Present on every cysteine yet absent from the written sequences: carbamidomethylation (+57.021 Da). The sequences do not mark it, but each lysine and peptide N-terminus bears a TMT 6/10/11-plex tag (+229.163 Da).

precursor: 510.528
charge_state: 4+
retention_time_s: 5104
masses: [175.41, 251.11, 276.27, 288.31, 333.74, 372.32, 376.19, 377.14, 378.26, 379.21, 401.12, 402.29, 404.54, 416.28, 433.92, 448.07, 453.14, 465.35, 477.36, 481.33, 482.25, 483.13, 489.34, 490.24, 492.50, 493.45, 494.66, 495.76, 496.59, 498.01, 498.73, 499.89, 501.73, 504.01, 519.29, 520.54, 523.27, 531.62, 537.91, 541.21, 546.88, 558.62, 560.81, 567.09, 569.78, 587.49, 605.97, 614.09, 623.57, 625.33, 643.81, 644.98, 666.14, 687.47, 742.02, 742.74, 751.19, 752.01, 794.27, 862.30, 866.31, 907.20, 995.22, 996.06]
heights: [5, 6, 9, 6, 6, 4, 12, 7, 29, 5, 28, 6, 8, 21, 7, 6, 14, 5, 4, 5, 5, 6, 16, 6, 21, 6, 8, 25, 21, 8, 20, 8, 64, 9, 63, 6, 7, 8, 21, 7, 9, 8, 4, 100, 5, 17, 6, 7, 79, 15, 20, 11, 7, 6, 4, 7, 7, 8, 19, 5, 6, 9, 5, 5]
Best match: SSDFQLHELQSHLLR (99%)
Modified residues: only the fixed ones
Calculated monoisotopic mass: 2038.0799 Da
Share of listed intensity explained: 59%
Backbone bonds with an ion: 9 of 14
Taxon: Homo sapiens
Observed mass: 2038.083 Da
Fragment matches: 401.12 (y3 +LLR) | 625.33 (y5 +SH) | 866.31 (y7 +LQ) | 433.92 (y7^2) | 498.73 (y8^2 +E) | 567.09 (y9^2 +H) | 378.26 (y9^3) | 623.57 (y10^2 +L) | 687.47 (y11^2 +Q) | 519.29 (b3 +SSD) | 666.14 (b4 +F) | 794.27 (b5 +Q) | 907.20 (b6 +L) | 587.49 (b8^2 +HE) | 643.81 (b9^2 +L) | 546.88 (b12^3 +QSH) | 489.34 (y8-18^2) | 501.73 (y12-18^3) | 376.19 (a2) | 402.29 (y3 13C)

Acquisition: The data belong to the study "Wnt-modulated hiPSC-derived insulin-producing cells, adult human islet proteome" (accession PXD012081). The sample is from Homo sapiens. Digested with trypsin. Acquired on Orbitrap Fusion with CID. Expect fragment mass errors of up to 0.5 m/z.